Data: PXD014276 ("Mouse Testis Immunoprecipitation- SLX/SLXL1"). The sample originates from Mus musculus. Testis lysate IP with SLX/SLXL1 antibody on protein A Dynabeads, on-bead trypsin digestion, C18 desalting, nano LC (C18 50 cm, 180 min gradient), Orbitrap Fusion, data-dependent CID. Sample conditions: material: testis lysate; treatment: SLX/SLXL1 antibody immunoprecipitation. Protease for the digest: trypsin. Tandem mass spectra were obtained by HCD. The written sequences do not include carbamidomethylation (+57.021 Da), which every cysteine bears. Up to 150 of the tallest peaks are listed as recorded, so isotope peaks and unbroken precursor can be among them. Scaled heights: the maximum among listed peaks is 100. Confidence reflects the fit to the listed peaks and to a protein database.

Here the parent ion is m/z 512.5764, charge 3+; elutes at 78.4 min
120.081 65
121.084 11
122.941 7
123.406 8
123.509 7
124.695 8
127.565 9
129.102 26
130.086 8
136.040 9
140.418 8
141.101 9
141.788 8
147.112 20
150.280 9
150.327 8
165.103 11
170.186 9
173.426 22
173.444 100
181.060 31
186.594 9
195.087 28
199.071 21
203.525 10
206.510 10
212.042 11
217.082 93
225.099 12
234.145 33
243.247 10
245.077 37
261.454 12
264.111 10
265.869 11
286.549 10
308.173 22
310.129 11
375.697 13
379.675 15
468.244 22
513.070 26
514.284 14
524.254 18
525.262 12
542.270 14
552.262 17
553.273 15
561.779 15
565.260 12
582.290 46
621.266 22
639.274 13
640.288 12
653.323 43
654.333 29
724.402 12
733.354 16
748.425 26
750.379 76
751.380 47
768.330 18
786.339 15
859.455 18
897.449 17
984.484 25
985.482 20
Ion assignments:
- 147.112: y1
- 234.145: y2
- 468.244: y4
- 582.290: y5
- 653.323: y6
- 750.379: y7
- 375.697: y7^2
- 897.449: y8
- 984.484: y9
- 245.077: b2
- 639.274: b6
- 786.339: b7
- 129.102: y1-18
- 130.086: y1-17
- 565.260: y5-17
- 733.354: y7-17
- 552.262: y10-18^2
- 621.266: b6-18
- 768.330: b7-18
- 217.082: a2
- 195.087: internal-GH
- 225.099: internal-HS
- 308.173: internal-LGH
- 120.081: imm(F)
- 121.084: imm(F)+i
- 751.380: y7+i
- 985.482: y9+i
Possible sequences:
1) DELGHSFPANSFSK: confident
Formula: C68H98N18O23
Theoretical neutral mass: 1534.7052 Da
Precursor mass error: +1.4 ppm
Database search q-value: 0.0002
From protein: CDK5 regulatory subunit-associated protein 2 (Cdk5rap2, Q8K389)
Location: 832-845
Organism: Mus musculus
Precursor neutral mass: 1534.707 Da